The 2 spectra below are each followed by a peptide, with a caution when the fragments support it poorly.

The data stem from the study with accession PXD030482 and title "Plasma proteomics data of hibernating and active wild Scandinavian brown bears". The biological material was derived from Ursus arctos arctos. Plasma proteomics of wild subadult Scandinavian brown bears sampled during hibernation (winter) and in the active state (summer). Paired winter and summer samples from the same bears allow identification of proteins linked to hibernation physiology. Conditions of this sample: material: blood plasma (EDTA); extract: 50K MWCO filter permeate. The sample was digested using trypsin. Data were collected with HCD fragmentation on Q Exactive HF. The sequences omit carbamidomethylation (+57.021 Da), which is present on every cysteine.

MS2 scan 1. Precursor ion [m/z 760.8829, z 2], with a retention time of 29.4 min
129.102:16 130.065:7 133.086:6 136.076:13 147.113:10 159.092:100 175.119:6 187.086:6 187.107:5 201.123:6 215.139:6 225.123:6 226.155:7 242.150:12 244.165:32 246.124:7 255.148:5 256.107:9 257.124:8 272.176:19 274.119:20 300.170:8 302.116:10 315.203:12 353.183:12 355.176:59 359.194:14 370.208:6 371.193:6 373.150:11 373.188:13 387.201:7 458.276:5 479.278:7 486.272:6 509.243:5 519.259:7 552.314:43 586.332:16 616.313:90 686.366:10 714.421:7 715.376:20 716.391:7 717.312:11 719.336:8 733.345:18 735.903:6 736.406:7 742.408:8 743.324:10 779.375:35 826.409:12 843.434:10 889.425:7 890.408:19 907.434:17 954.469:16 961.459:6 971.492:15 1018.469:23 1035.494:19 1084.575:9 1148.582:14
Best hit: VSWLQQYPGM[Oxidation]APK
Posterior probability: 55%
Lower-ranked matches: VSWLQQYP[Oxidation]GMAPK (confidence 15%)
Same sequence; the site is what is uncertain.
What each peak is (top candidate): y1-H2O = 129.10 | imm Y = 136.08 | y1 = 147.11 | imm W = 159.09 | b2 = 187.11 | y2-H2O = 226.16 | internal LQ = 242.15 | y2 = 244.17 | internal SW-CO = 246.12 | internal SW-H2O = 256.11 | internal QQ = 257.12 | internal WL-CO = 272.18 | internal SW = 274.12 | internal WL = 300.17 | internal PGM[Oxidation] = 302.12 | y3 = 315.20 | b3-H2O = 355.18 | internal LQQ = 370.21 | b3 = 373.19 | internal SWL = 387.20 | a4 = 458.28 | b4 = 486.27 | y5 = 519.26 | y6-CH4SO = 552.31 | y6 = 616.31 | y7-CH4SO = 715.38 | y7 = 779.38 | y8-CH4SO = 843.43 | y8-NH3 = 890.41 | y8 = 907.43 | y9-CH4SO = 971.49 | y9-NH3 = 1018.47 | y9 = 1035.49 | y10-CH4SO = 1084.58 | y10 = 1148.58

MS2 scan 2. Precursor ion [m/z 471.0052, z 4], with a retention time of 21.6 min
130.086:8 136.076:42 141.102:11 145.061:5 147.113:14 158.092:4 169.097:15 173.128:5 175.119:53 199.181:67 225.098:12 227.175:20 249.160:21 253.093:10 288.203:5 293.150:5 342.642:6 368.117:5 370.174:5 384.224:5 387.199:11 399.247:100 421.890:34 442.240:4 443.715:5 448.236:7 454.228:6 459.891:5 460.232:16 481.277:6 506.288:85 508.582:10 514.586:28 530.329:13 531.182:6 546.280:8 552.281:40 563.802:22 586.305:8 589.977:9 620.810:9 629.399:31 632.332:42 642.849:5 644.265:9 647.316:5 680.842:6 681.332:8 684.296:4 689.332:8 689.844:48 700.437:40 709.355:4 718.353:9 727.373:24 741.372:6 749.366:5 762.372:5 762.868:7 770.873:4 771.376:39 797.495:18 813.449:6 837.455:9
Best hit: LLIYDHDKRPSGVPDR
Posterior probability: 75%
What each peak is: imm Y = 136.08 | internal SG = 145.06 | y1-NH3 = 158.09 | y1 = 175.12 | a2 = 199.18 | internal DH-CO = 225.10 | b2 = 227.18 | internal DH = 253.09 | internal DHD = 368.12 | y3-NH3 = 370.17 | y3 = 387.20 | y11³⁺ = 421.89 | y8²⁺ = 442.24 | y12³⁺ = 460.23 | y9²⁺ = 506.29 | y13³⁺ = 514.59 | internal YDHD = 531.18 | y14³⁺ = 552.28 | y10²⁺ = 563.80 | y15³⁺ = 589.98 | y11²⁺ = 632.33 | y12-H2O²⁺ = 680.84 | y12-NH3²⁺ = 681.33 | y12²⁺ = 689.84 | y7 = 727.37 | y13-H2O²⁺ = 762.37 | y13-NH3²⁺ = 762.87 | y13²⁺ = 771.38